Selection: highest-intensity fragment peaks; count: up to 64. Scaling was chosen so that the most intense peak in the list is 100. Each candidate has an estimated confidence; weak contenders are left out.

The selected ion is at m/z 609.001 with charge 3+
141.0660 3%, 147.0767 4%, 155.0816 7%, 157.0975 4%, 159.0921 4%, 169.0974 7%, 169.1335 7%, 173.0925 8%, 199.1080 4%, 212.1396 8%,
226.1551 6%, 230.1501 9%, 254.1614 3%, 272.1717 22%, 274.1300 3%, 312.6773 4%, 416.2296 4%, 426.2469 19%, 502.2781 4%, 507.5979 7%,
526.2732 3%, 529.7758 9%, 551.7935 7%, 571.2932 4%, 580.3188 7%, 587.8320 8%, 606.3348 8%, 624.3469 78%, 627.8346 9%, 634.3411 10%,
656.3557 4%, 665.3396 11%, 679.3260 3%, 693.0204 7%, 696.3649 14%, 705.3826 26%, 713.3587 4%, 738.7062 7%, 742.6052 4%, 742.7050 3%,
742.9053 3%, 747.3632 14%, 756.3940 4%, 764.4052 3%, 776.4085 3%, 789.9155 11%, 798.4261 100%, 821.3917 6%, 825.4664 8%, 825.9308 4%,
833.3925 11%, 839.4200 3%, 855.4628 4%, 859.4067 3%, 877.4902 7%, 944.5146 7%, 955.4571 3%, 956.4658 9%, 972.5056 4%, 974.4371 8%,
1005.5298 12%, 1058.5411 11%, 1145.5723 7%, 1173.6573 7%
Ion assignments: 155.0816 y2-H2O | 159.0921 imm W | 173.0925 y2 | 199.1080 internal PT | 212.1396 b2-H2O | 230.1501 b2 | 254.1614 internal PR | 312.6773 y6^2 | 416.2296 b3 | 426.2469 y4 | 551.7935 b9^2 | 606.3348 y6-H2O | 624.3469 y6 | 705.3826 y13^2 | 789.9155 y14-NH3^2 | 798.4261 y14^2 | 877.4902 y9 | 1005.5298 b8
Candidate: TKWVRYNGPVPTPRPG [very high]
Elemental formula: C84H129N25O21
Monoisotopic mass: 1823.9795 Da
Share of listed intensity explained: 52%
Protein match: Semaphorin-4D (Sema4d, O09126)
Species: Mus musculus
Neutral mass: 1823.981 Da
Residues whose order the peaks leave open: T1-K2, V4-N7, P11-T12, P13-R14, P15-G16

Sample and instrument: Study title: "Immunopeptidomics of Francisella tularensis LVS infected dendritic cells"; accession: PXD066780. No protease step here; the peptides were measured undigested. The data come from Q Exactive.